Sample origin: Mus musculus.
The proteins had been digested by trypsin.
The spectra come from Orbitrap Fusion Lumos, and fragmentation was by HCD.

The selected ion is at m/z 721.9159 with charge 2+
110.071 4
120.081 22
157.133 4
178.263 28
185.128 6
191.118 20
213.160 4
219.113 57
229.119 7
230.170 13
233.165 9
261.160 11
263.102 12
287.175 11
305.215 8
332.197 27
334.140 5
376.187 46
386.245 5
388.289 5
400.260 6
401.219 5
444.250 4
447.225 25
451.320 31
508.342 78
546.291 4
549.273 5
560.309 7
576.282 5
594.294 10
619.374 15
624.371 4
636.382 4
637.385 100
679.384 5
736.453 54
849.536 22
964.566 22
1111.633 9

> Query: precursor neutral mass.
1441.817 Da = 2 × (m/z − 1.00728).

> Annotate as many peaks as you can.
y1 +K[+304.2071]: 451.32
y2 +G: 508.34
y3 +E: 637.39
y4 +V: 736.45
y5 +L: 849.54
y6 +D: 964.57
y7 +F: 1111.63
b2 +FA: 219.11
b3 +L: 332.20
b5 +FD: 594.29
y3-H2O: 619.37
b5-H2O: 576.28
a2: 191.12
int AL-CO: 157.13
int AL: 185.13
int LV: 213.16
int DL: 229.12
int LF-CO: 233.17
int LF: 261.16
int FD: 263.10
int LFD: 376.19
int ALFD: 447.23
imm F: 120.08
whole tag: 305.22

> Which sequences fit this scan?
FALFDLVEGK[+304.2071]
Reliability: very strong
Competing matches: none

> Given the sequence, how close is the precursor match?
The calculated m/z comes out at 721.9144, for an error of +2.1 ppm.